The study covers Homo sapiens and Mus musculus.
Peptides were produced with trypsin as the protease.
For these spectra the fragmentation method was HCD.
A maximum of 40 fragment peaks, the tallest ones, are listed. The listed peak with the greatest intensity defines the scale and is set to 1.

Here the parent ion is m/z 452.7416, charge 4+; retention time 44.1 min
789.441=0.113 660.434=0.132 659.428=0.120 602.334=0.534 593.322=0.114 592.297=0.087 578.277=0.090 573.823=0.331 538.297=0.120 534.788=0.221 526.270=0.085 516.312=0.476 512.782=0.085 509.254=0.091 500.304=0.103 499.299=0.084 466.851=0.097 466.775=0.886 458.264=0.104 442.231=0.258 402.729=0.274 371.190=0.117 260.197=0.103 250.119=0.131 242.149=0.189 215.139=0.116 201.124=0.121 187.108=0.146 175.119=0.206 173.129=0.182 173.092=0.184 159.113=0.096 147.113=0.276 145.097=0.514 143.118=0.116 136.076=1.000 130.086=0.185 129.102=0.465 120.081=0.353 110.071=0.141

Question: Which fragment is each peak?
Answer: y(1)-H2O+ (129.102) | y(1)-NH3+ (130.086) | Y immonium (136.076) | y(1)+ (147.113) | int. VS-CO (159.113) | int. VS (187.108) | b(2)+ (242.149) | y(2)+ (260.197) | b(3)+ (371.190) | b(4)+ (442.231) | y(8)-NH3++ (458.264) | y(8)++ (466.775) | y(9)++ (516.312) | y(10)++ (573.823) | y(11)-H2O++ (593.322) | y(11)++ (602.334)

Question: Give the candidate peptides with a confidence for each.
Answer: IQEAYGDVSGLCRRLK, high, 99%